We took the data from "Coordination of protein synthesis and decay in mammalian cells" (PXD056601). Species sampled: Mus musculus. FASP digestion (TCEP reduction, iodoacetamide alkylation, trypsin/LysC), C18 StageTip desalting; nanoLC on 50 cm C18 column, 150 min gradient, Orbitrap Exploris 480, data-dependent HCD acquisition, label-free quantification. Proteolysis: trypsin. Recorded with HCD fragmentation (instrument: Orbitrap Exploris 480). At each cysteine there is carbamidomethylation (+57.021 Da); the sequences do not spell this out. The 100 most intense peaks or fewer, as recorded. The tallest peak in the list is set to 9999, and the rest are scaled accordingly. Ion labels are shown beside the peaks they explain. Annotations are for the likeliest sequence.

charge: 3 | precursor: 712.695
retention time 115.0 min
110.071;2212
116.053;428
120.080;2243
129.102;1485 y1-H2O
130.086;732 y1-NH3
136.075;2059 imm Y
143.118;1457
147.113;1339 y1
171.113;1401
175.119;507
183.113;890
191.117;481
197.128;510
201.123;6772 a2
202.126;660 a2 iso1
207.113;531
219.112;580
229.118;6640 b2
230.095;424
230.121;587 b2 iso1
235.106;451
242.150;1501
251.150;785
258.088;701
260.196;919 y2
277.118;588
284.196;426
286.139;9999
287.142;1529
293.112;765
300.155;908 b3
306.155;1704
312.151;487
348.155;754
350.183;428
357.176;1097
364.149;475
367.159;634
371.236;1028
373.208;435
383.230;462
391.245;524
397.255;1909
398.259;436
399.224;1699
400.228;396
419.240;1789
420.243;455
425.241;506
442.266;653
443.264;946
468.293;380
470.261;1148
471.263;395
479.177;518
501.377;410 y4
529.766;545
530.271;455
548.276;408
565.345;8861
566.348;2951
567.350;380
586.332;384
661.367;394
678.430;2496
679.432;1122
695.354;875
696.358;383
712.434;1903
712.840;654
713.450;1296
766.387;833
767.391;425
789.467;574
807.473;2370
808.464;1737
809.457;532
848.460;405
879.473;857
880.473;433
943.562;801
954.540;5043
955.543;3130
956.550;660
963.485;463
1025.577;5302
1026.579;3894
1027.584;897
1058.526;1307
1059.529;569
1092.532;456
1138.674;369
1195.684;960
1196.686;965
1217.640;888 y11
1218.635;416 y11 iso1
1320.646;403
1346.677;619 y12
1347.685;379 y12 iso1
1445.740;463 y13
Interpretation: IDAYEVVEGSNDEVDKLLK
ID confidence: 90%
PTMs: none; Molecular formula: C93H150N22O35; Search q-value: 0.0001; Taxon: Mus musculus; Measured neutral mass: 2135.063 Da
Likely also present: DLGLAFEIPAHIK (2+), giving b3 286.139, y3 397.255, b4 399.224, y4 468.293, b5 470.261, y5 565.345, y6 678.430, y7 807.473, y8 954.540, y9 1025.577, y11 1195.684